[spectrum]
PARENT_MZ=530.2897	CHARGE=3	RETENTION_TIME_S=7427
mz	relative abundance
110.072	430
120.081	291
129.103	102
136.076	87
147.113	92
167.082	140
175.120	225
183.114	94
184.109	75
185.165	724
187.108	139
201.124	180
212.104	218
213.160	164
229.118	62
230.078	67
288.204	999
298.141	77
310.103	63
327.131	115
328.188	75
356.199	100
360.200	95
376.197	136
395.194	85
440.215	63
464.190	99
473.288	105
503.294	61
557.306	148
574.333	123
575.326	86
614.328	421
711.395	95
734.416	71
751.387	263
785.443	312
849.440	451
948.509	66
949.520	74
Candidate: PNN[Deamidated]LSLVVHGPGDLR - fairly confident, 95%
Molecular formula: C69H113N21O22
Matched intensity: 63%
Bond coverage: 9 of 14
Protein: Sorbitol dehydrogenase (SORD, Q00796)
Protein positions: 7-21
Taxon: Homo sapiens
Neutral mass: 1587.847 Da
Ions assigned:
175.120 y1
288.204 y2
557.306 y5
614.328 y6
751.387 y7
376.197 y7(2+)
949.520 y9
575.326 y11(2+)
212.104 b2
327.131 b3
440.215 b4
310.103 b3-17
184.109 a2
183.114 internal-LS-18
185.165 internal-LV-28
201.124 internal-LS
213.160 internal-LV
229.118 internal-N[Deamidated]L
230.078 internal-NN[Deamidated]
110.072 imm. H

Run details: The analysed material came from Homo sapiens. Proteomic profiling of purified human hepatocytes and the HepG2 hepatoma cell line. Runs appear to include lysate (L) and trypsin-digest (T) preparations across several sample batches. Protease for the digest: trypsin. These are HCD spectra.